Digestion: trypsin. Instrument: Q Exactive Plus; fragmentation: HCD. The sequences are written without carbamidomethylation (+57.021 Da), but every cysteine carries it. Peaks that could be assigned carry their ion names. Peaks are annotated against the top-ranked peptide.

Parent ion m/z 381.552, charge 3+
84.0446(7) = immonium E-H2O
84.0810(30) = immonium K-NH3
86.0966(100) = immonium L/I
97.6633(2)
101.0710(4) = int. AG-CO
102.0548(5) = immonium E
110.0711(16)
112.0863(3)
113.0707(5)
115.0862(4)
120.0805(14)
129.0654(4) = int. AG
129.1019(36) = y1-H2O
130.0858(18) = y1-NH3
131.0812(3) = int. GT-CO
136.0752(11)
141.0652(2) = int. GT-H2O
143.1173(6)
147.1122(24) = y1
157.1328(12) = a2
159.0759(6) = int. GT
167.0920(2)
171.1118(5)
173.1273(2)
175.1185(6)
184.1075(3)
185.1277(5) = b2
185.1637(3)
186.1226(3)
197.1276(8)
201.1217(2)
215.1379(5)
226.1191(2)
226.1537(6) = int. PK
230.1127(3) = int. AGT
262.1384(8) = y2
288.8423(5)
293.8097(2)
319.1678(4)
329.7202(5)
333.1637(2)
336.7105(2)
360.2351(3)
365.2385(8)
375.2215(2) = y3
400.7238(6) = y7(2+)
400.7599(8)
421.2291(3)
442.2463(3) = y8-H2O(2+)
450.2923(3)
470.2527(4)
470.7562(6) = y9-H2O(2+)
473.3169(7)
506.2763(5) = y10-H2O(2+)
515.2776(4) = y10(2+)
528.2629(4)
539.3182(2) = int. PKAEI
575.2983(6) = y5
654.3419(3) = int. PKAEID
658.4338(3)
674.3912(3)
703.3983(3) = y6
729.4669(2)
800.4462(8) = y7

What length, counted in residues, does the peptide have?
Its length is 11 residues.

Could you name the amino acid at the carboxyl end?
Lysine [K].

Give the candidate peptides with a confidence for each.
IAGTPKAEIDK - 0.99

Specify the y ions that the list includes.
y1, y2, y3, y5, y6, y7 and y10.

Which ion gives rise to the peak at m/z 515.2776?
That peak, m/z 515.2776, is y10(2+): the last 10 residues (AGTPKAEIDK), charge 2+.

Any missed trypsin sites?
Cleavage was missed after K6, for a total of 1.

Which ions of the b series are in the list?
b2.